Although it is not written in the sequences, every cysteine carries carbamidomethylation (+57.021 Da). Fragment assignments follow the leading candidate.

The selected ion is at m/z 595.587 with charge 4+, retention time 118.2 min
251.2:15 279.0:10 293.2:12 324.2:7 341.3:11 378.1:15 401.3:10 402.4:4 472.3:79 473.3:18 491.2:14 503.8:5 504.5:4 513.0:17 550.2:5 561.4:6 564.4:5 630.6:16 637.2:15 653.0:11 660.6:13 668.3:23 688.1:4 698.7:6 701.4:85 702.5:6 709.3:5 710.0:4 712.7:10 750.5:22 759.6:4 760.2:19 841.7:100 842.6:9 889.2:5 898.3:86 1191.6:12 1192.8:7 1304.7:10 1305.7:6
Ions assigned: a2+ 251.2, b2+ 279.0, y5++ 293.2, b3+ 378.1, y3+ 401.3, y4+ 472.3, y4+ 13C 473.3, b4+ 491.2, b14+++ 561.4, y16+++ 630.6, b11++ 653.0, b17+++ 660.6, y17+++ 668.3, y18+++ or b6-H2O+ 701.4, b18+++ 712.7, b13++ 760.2, b14++ 841.7, b15-H2O++ 889.2, b15++ 898.3, b11+ 1304.7, b11+ 13C 1305.7
Hits: {"DYVIPMTKKVEVDYLLARLL": "high"}
Theoretical neutral mass: 2378.3283 Da
Bonds covered: 10 of 19
Measured neutral mass: 2378.319 Da
Order not fixed by the main ion series: D1-Y2, P5-E11, V12-D13

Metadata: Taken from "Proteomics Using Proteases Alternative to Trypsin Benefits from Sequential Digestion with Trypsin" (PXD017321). Species sampled: Schizosaccharomyces pombe OY26. The sample: strain: oy26; material: whole cell lysate; extract: in-gel digest with AspN. Proteins were cut into peptides with Asp-N. The mass spectrometer used was LTQ Orbitrap Elite, with CID as the fragmentation method. Fragment masses are of low resolution, good to about 0.5 m/z.